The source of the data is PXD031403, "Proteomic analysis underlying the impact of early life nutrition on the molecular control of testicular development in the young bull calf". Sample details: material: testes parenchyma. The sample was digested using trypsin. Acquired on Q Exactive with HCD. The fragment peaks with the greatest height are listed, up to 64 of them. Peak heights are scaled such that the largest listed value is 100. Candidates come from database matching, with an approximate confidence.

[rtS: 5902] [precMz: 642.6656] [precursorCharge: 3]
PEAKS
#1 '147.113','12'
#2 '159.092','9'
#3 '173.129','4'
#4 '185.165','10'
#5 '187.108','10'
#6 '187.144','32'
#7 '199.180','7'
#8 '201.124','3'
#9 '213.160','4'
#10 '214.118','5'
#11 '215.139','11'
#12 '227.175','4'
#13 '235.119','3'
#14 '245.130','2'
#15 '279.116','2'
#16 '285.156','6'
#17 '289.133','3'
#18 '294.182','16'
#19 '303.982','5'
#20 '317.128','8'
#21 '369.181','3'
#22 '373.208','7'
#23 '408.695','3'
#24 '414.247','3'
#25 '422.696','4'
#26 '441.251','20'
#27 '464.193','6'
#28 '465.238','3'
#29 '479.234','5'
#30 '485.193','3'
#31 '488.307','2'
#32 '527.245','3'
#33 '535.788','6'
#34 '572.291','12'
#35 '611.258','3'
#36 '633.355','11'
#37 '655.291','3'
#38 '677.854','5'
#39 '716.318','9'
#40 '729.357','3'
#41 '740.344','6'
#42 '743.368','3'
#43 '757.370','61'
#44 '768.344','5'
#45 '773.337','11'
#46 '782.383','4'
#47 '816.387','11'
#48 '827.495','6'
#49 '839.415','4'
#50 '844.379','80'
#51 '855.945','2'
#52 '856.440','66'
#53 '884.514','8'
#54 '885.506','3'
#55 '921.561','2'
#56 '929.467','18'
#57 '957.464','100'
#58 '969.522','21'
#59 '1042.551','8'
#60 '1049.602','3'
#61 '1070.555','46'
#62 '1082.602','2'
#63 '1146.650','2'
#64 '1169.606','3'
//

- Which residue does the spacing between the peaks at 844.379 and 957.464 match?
  Subtraction gives 113.085, which matches the residue mass of leucine or isoleucine (L/I) (113.084).

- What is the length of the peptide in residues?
  17 residues in total.

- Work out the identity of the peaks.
  y1 147.11
y2 294.18
y3 441.25
y4 572.29
y6 757.37
y7 856.44
y8 969.52
y9 1082.60
b6 716.32
b7 773.34
b8 844.38
b8++ 422.70
b9 957.46
b9++ 479.23
b10 1070.56
b11 1169.61
b13++ 677.85
b14++ 743.37
y6-NH3 740.34
y7-NH3 839.42
a2 187.11
a8 816.39
a9 929.47
a10 1042.55
internal LV-CO 185.17
internal LL-CO 199.18
internal LV 213.16
internal VN 214.12
internal LL 227.18
internal MF 279.12
internal VNA 285.16
internal NAM 317.13
internal NAMF 464.19

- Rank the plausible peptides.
  DVERTDGALLVNAMFFK
Confidence: secure, 99%